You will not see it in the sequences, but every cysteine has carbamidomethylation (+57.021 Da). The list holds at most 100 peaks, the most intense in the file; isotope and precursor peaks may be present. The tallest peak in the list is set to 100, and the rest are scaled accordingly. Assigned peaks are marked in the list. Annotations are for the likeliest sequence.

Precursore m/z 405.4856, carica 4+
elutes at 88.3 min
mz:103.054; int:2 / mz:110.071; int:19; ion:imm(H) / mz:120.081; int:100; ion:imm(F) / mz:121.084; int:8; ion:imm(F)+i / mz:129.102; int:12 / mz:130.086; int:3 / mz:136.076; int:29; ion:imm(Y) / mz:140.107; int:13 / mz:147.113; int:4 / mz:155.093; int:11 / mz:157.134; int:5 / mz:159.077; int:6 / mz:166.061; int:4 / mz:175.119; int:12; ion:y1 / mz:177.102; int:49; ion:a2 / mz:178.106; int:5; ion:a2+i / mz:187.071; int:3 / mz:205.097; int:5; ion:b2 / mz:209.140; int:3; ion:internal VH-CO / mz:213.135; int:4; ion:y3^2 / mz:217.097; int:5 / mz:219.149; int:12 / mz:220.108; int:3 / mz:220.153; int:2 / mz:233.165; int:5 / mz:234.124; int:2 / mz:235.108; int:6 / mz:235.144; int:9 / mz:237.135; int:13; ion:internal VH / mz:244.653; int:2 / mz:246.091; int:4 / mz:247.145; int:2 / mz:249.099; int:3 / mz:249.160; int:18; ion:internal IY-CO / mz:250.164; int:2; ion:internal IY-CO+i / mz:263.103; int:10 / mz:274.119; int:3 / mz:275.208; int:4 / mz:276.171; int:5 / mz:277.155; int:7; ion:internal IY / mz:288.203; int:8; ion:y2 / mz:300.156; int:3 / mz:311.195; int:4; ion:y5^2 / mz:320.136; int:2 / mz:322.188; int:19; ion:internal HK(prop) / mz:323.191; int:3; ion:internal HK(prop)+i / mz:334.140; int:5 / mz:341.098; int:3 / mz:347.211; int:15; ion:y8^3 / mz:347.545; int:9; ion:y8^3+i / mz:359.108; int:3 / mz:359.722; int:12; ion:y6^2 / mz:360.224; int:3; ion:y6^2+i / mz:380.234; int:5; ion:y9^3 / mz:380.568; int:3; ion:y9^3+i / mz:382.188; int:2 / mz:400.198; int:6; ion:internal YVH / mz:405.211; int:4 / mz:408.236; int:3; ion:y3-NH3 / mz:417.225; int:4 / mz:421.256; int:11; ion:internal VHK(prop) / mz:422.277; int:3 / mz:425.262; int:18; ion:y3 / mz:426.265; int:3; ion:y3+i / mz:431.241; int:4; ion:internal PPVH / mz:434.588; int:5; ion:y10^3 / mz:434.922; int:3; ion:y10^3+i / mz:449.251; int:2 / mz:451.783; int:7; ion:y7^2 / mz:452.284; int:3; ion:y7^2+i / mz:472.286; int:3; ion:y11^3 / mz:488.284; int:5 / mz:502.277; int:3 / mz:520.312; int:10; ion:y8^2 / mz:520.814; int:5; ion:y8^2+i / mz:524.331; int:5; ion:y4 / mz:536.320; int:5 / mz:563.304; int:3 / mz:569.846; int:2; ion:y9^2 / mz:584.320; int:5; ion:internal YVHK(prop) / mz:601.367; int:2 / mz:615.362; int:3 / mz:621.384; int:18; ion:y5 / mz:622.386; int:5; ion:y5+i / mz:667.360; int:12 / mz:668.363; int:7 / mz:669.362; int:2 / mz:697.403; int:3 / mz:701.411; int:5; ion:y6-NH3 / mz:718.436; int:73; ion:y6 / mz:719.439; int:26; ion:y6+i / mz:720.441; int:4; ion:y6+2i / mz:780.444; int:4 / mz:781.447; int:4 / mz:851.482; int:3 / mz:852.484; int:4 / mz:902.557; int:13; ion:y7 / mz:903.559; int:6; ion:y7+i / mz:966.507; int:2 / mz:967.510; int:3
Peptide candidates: {"GFIYVHK(prop)PPVHIR": "90%"}
Modifications: propionylation on K7 | Calculated mass: 1617.9144 Da | Precursor mass error: -0.7 ppm | Protein match: FACT complex subunit SSRP1 (SSRP1, Q08945) | Location: 358-370 | Taxon: Homo sapiens | Measured neutral mass: 1617.913 Da

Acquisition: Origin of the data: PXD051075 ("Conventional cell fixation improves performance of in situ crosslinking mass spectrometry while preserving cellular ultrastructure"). Organisms in this study: Escherichia coli and Homo sapiens. The study tests whether pre-fixing cells with 4% formaldehyde, optionally followed by Triton X-100 permeabilization, preserves cell structure and improves in situ protein labeling and crosslinking for crosslinking mass spectrometry. These runs are monovalent NHS-ester labeling experiments in A549 lung carcinoma cells, comparing live cells with formaldehyde-fixed and fixed plus permeabilized cells, to measure the percent of the proteome labeled. Sample details: strain: A549; material: cells; treatment: no fixation; dose: 1 mM labeling reagent; time: 30 min labeling; medium: Ham's F-12K with 10% FBS. The proteins underwent trypsin digestion. The mass spectrometer used was Orbitrap Eclipse, with HCD as the fragmentation method.